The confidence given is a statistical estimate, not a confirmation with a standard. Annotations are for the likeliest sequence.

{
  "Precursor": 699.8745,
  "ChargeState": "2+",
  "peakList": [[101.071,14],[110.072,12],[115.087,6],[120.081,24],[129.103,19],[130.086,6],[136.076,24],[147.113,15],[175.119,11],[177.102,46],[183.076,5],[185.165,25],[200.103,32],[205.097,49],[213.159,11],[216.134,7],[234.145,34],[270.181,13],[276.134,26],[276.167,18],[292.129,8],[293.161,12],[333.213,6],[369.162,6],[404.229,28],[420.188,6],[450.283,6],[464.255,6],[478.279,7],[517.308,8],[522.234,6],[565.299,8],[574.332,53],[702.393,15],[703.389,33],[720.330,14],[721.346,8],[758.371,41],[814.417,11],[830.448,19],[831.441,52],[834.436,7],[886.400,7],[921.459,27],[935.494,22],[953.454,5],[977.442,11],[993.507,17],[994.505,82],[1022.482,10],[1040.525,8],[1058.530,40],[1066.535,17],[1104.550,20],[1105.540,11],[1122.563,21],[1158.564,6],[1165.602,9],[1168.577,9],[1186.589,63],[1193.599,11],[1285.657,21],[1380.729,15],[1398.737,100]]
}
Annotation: y1 +K at 147.113; y2 +S at 234.145; y3 +V at 333.213; y4 +M at 464.255; y7 +LQE at 834.436; y9 +HS at 1058.530; y11 +GA at 1186.589; y12 +V at 1285.657; b2 +IV at 213.159; b3 +G at 270.181; b5 +AH at 478.279; b9 at 935.494; b10 +M at 1066.535; b11 +V at 1165.602; y1-H2O at 129.103; y1-NH3 at 130.086; y2-H2O at 216.134; y9-H2O at 1040.525; y11-H2O at 1168.577; a2 at 185.165; a5 at 450.283; parent at 1398.737; immonium Q at 101.071; immonium H at 110.072
Best candidate: IVGAHSLQEMVSK - confident
Mods: none; Elemental formula: C60H103N17O19S; Calculated mass: 1397.7337 Da; Bond coverage: 10 of 12; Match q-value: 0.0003; Protein: 6-phosphogluconate dehydrogenase, decarboxylating (NEMVEDRAFT_v1g230495, A7SLT6); Taxon: Nematostella vectensis; Observed mass: 1397.734 Da; Residues the ladder does not order: L7-E9

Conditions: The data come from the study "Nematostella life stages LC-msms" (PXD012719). This sample is of Nematostella vectensis origin. Digestion: trypsin. Data acquired on Q Exactive. Where isotope peaks gave a fragment's charge, it was converted to its singly charged m/z.